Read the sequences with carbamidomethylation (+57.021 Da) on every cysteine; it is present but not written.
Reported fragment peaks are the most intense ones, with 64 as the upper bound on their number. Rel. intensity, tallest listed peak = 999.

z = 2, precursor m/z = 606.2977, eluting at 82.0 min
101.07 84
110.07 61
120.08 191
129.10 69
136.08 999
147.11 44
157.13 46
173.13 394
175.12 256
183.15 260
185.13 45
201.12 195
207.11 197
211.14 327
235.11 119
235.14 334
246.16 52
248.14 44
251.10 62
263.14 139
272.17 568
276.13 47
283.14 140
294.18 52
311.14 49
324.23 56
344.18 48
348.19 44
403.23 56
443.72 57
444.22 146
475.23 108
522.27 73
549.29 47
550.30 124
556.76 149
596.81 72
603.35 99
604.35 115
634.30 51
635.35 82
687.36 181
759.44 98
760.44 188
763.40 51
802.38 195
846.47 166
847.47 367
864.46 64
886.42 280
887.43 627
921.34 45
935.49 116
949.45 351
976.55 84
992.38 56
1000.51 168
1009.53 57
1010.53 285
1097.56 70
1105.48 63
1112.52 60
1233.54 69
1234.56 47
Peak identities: y(1) +R = 175.12, y(3) +LD = 403.23, y(4) +F = 550.30, y(5) +H = 687.36, y(5)^2 = 344.18, y(6) +D = 802.38, y(7) +F = 949.45, y(7)^2 = 475.23, y(8) +Y = 1112.52, y(8)^2 = 556.76, b(2) +VY = 263.14, a(2) = 235.14, imm(H) = 110.07, imm(F) = 120.08, imm(Y) = 136.08
Sequence: VYFDHFLDR 0.99
PTMs: none
Elemental formula: C58H78N14O15
Theoretical neutral mass: 1210.5771 Da
Explained intensity: 33%
Measured neutral mass: 1210.581 Da
Order taken from the database: L7-D8

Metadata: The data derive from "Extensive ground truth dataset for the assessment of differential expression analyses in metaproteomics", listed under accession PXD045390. The protein sample was treated with trypsin for digestion. Instrument: Orbitrap Exploris 480 (fragmentation by HCD).